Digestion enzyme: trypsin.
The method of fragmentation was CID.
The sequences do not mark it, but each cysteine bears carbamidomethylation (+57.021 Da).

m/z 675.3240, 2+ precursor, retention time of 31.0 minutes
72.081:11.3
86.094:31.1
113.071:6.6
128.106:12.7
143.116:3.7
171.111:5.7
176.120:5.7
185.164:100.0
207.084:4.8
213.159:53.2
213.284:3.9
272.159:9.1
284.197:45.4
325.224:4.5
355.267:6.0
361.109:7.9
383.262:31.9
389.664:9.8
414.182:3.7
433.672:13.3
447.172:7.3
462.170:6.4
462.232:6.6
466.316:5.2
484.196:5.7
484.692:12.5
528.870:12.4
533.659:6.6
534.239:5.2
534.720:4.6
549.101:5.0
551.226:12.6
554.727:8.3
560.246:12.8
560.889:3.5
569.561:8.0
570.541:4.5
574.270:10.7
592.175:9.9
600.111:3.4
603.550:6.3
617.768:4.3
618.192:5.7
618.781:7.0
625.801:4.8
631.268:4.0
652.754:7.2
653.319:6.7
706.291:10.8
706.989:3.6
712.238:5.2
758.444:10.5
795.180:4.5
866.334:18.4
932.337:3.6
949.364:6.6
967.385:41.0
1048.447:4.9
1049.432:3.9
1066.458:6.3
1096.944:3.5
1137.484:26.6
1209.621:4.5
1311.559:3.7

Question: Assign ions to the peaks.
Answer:
72.081,immonium V
86.094,immonium L/I
185.164,a2
213.159,b2
272.159,internal AVT
284.197,b3
383.262,b4
433.672,y7++
462.232,y4
484.196,y8++
560.246,y10-H2O++
706.291,y6
866.334,y7
949.364,y8-H2O
967.385,y8
1048.447,y9-H2O
1049.432,y9-NH3
1066.458,y9
1137.484,y10

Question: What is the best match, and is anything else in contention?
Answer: VIAVTCEDTGER, almost certain